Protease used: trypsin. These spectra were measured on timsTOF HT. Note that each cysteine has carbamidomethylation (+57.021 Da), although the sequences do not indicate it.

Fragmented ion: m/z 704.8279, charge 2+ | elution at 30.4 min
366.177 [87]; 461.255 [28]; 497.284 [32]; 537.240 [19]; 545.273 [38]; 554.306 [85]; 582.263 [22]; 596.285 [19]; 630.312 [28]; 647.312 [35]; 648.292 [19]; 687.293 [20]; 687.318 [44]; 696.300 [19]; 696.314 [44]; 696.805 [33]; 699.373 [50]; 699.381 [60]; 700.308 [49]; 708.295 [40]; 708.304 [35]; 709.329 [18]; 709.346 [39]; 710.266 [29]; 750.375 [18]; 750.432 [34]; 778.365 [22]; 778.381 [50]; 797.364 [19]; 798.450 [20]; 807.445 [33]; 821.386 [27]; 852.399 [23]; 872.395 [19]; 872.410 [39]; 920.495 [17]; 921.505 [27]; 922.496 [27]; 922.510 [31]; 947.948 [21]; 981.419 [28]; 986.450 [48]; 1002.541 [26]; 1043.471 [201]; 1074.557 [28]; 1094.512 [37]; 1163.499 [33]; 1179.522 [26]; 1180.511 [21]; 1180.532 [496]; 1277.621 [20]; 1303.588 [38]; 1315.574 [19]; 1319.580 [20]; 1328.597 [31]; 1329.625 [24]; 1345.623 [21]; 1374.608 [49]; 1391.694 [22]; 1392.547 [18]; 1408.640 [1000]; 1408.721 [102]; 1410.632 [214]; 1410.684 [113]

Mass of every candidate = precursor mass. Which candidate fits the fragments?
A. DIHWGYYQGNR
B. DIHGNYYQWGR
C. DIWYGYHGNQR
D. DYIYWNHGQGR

Answer: B

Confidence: 0.99
Labelled peaks: [(366.177, "b3"), (537.240, "b5"), (582.263, "y9-NH3++"), (647.312, "y10++"), (696.314, "prec-NH3++"), (700.308, "b6"), (709.346, "y5"), (872.410, "y6"), (986.450, "y7"), (1043.471, "y8"), (1163.499, "y9-NH3"), (1180.532, "y9"), (1408.640, "prec")]